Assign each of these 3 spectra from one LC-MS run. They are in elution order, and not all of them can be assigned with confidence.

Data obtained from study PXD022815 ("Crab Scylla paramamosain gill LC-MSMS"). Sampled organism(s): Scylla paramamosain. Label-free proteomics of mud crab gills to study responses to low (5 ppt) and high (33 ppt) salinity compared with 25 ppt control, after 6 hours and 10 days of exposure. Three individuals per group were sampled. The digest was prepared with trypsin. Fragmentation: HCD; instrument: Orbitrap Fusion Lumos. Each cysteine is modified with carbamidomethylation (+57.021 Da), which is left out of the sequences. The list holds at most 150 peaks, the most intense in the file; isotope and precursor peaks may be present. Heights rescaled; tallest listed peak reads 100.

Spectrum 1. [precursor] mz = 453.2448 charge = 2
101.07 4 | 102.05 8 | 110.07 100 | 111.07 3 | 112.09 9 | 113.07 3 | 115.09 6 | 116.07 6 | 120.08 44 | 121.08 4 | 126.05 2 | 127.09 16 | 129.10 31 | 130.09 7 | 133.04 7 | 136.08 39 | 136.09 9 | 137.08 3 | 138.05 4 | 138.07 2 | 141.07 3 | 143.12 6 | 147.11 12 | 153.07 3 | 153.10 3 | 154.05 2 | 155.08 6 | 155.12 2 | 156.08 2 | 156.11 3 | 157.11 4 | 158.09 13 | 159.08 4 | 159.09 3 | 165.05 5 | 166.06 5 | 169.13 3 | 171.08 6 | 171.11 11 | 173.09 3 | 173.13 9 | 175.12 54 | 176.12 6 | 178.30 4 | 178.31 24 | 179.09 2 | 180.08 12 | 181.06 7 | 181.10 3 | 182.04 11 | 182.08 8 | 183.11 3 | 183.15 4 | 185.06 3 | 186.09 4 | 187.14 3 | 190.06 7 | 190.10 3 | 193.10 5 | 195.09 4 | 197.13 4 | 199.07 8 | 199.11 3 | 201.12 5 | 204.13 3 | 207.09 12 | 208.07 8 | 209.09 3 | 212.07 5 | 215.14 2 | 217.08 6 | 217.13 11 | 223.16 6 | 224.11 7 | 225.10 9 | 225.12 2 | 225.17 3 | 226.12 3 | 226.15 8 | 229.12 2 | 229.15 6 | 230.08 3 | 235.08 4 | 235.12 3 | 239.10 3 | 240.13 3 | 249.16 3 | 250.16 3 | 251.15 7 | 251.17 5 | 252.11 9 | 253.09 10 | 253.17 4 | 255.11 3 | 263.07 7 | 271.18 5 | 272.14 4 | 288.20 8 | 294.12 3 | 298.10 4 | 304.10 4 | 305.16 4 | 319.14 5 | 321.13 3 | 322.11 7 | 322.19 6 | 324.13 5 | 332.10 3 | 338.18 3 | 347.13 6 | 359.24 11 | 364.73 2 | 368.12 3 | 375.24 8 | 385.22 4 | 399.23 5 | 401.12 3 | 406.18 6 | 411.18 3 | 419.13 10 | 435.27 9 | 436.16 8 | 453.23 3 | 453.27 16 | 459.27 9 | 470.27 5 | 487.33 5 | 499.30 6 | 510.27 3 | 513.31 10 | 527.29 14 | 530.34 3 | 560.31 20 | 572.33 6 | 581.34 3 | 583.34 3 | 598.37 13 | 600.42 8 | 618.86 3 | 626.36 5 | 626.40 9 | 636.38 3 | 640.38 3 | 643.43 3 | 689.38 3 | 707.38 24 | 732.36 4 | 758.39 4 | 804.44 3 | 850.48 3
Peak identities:
175.12: y1
459.27: y4
560.31: y5
707.38: y6
804.44: y7
199.11: b2
157.11: y1-18
158.09: y1-17
272.14: y2-17
385.22: y3-17
689.38: y6-18
181.10: b2-18
171.11: a2
112.09: immonium R-17
120.08: immonium F
121.08: immonium F 13C
176.12: y1 13C
Possible identities:
* TPFTGLNR - probable, 90%
Modified residues: none
Molecular formula: C40H64N12O12
Cleavages seen: 5 of 7
Residues the ladder does not order: G5-N7

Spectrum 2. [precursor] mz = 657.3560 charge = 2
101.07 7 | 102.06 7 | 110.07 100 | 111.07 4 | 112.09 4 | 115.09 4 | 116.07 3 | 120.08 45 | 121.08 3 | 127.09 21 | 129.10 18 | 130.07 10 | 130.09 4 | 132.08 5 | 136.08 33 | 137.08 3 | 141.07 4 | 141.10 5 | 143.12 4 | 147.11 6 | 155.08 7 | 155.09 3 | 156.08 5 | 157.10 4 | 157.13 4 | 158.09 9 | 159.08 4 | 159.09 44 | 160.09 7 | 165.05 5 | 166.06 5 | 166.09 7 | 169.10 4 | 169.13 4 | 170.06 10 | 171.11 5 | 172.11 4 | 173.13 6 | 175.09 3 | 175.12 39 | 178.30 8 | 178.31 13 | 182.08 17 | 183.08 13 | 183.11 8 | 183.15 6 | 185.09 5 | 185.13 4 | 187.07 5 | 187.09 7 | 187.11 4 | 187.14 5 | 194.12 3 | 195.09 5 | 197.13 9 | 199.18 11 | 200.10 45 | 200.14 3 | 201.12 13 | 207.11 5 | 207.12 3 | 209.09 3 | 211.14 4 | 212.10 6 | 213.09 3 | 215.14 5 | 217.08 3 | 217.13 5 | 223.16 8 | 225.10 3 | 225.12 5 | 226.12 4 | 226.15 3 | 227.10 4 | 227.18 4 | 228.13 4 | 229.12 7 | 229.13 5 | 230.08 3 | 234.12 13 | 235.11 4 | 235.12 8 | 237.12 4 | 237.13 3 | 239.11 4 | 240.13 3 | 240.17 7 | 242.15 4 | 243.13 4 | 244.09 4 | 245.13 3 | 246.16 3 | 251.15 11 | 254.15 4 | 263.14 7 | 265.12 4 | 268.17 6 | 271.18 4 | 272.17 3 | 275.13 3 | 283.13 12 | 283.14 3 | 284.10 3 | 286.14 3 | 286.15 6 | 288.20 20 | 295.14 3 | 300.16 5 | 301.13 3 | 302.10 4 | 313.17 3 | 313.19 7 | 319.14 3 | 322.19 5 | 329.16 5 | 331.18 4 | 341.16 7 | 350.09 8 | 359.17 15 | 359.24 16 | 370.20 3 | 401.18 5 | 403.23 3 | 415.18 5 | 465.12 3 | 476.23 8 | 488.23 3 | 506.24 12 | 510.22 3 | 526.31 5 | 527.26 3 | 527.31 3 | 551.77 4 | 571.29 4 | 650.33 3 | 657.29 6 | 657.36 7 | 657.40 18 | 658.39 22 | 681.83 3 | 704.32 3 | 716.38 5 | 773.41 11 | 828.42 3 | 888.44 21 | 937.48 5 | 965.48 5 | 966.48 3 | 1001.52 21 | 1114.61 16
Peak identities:
175.12: y1
246.16: y2
359.24: y3
773.41: y7
888.44: y8
1001.52: y9
1114.61: y10
200.10: b2
313.19: b3
158.09: y1-17
229.13: y2-17
183.08: b2-17
172.11: a2
300.16: internal DAL
302.10: internal DDA
415.18: internal IDDA
101.07: immonium Q
112.09: immonium R-17
Possible identities:
* AQIIDDALDLAR - uncertain, 45%
* AQLIDDALDLAR - uncertain, 45%

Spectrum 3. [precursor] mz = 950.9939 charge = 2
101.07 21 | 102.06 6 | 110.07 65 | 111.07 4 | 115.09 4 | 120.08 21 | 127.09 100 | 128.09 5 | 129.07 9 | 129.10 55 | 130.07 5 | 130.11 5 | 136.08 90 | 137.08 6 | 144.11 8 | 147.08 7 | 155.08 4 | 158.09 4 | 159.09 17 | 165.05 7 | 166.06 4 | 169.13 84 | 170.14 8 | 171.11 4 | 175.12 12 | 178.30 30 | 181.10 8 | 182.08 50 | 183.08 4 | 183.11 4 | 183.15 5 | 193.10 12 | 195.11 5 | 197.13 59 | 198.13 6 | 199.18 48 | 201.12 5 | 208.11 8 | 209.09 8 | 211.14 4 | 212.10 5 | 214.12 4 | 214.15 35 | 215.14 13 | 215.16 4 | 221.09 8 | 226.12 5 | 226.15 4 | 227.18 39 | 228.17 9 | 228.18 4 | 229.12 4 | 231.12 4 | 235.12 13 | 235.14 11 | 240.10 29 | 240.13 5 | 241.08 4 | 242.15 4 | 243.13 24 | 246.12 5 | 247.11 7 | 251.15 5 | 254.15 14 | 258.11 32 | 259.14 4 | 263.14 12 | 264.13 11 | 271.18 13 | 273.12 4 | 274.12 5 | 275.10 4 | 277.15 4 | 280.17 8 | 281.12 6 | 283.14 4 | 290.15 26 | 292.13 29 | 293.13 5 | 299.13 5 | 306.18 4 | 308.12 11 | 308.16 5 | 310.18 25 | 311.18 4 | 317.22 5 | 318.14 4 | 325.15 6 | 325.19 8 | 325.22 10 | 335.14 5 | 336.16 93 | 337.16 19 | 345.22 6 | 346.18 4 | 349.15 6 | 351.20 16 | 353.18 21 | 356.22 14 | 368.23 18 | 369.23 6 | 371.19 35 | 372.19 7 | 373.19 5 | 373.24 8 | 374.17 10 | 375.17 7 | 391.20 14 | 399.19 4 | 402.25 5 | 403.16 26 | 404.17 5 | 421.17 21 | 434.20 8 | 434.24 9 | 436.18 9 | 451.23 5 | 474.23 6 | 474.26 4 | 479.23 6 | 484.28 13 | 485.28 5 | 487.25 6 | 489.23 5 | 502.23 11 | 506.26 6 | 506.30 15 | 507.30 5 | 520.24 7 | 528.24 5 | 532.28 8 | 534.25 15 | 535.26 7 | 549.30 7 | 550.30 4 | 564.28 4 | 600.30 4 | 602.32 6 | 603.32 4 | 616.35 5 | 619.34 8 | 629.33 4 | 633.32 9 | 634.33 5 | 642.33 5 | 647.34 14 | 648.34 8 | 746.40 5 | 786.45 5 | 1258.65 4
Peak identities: -
Possible identities: unassigned